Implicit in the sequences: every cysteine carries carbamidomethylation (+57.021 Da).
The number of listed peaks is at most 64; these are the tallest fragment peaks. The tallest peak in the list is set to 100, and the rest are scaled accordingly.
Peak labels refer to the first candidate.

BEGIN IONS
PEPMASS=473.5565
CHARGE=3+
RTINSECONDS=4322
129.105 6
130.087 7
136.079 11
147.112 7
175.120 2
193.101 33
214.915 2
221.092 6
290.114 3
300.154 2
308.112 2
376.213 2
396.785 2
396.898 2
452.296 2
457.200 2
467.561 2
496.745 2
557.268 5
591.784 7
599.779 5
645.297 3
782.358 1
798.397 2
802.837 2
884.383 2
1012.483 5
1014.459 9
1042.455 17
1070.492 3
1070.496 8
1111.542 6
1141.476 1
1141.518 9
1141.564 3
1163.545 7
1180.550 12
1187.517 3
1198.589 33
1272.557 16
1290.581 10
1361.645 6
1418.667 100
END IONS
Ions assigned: 1418.667 -> parent | 1198.589 -> y11 | 1042.455 -> b10 | 1272.557 -> b12 | 1180.550 -> y11-H2O | 136.079 -> immonium Y | 1141.518 -> b11 | 1014.459 -> a10 | 130.087 -> y1-NH3 | 147.112 -> y1 | 1111.542 -> y10 | 1361.645 -> y12 | 221.092 -> b2 | 1012.483 -> y9 | 290.114 -> b3-H2O | 467.561 -> parent-H2O+++
Peptide matches: {"GYSVGGLLQEVMK with a calcium ion in place of two protons (+37.947 Da) (unlocalised)": 0.90}
Precursor neutral mass: 1417.648 Da

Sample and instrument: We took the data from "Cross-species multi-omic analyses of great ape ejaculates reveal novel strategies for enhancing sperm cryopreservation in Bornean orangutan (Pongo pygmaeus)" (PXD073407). Organisms in this study: Pan troglodytes and Pongo pygmaeus. Sample conditions: material: sperm cells. Proteins were digested with trypsin. The instrument was Orbitrap Fusion.